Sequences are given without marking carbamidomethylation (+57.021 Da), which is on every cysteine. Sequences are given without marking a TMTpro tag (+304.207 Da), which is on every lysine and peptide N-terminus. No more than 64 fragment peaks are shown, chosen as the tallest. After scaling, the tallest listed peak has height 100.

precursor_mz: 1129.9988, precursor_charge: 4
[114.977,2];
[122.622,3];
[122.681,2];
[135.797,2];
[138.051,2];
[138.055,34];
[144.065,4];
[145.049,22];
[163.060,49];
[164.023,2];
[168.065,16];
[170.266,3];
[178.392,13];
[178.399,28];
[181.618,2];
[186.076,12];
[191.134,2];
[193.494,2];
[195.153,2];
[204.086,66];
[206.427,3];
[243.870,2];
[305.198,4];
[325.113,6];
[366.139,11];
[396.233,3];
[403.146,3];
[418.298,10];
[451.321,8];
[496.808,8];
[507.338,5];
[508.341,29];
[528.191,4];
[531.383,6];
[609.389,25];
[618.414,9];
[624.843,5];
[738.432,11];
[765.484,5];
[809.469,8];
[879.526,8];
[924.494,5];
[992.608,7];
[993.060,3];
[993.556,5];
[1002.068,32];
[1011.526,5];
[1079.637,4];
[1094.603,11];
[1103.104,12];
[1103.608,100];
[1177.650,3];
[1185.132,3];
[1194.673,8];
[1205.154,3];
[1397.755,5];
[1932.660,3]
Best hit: IISFNLSDAETGK plus an N-glycan near 2513 Da; its composition is open, taking the precursor as the M+1 isotope peak (0.90)
Annotated peaks: {"1103.61": "Y1²⁺", "204.09": "HexNAc oxonium", "138.06": "HexNAc fragment oxonium", "1002.07": "Y0²⁺", "508.34": "y2", "609.39": "y3", "168.07": "HexNAc-2H2O oxonium", "186.08": "HexNAc-H2O oxonium", "738.43": "y4", "366.14": "HexHexNAc oxonium", "418.30": "b1", "618.41": "b3", "879.53": "b5", "1194.67": "b8", "809.47": "y5", "451.32": "y1", "992.61": "b6", "531.38": "b2", "765.48": "b4", "924.49": "y6", "1011.53": "y7", "528.19": "Hex2HexNAc oxonium", "144.07": "HexNAc fragment oxonium", "1079.64": "b7", "305.20": "y3²⁺", "1177.65": "b8-NH3", "1205.15": "Y2²⁺", "396.23": "y5-H2O²⁺", "403.15": "SDAE internal"}

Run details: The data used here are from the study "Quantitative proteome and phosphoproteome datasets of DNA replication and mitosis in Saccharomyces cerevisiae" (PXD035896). Source organism: Saccharomyces cerevisiae. Cells harvested by centrifugation, rinsed with 20% TCA, digested, TMT-labelled and multiplexed; proteome and phosphopeptide-enriched fractions analysed on Orbitrap Fusion Lumos and Orbitrap Eclipse. Sample conditions: strain: W303; material: cells; genotype: wild type; medium: YEPD (yeast extract, peptone, glucose); method: TMT isobaric labelling. Enzyme: trypsin. Fragmented using HCD.